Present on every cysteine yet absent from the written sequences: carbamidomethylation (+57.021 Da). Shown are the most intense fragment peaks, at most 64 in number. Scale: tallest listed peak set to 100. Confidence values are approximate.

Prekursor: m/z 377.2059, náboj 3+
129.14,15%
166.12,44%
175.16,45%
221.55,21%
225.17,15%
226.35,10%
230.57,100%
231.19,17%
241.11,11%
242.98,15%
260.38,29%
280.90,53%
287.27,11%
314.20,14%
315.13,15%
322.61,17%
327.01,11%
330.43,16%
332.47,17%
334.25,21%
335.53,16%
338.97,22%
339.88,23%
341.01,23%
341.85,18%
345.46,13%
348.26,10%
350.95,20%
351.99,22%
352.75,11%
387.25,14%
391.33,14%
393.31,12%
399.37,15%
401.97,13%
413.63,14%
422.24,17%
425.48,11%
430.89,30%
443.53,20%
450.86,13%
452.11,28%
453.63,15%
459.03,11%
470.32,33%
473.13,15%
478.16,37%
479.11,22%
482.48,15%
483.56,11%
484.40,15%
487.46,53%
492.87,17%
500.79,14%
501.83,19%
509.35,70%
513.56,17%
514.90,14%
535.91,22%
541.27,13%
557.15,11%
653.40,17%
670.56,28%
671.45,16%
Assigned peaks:
mz,ion
129.14,a1
166.12,y2++
175.16,y1
230.57,y3++
399.37,b3
430.89,y7++
470.32,b4
478.16,b8++
487.46,y8++
541.27,b5
Call: RLEAAEERR
Assignment confidence: 0.99
PTMs: none
Elemental formula: C45H80N18O16
Calculated monoisotopic mass: 1128.6000 Da
Backbone bonds with an ion: 8 of 8
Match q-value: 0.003
Order not fixed by the main ion series: none

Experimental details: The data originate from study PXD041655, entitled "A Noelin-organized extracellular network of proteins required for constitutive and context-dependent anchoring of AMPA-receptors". Species listed for the study: Mus musculus and Rattus norvegicus. Recorded for this sample: method: Orbitrap Elite, nanoLC-MS/MS, CID top-10, positive; genotype: wild type; treatment: affinity purification with anti-GluA1-4 antibody mix. Digestion: trypsin. Tandem mass spectra were obtained by CID. Fragment tolerance: 0.5 m/z.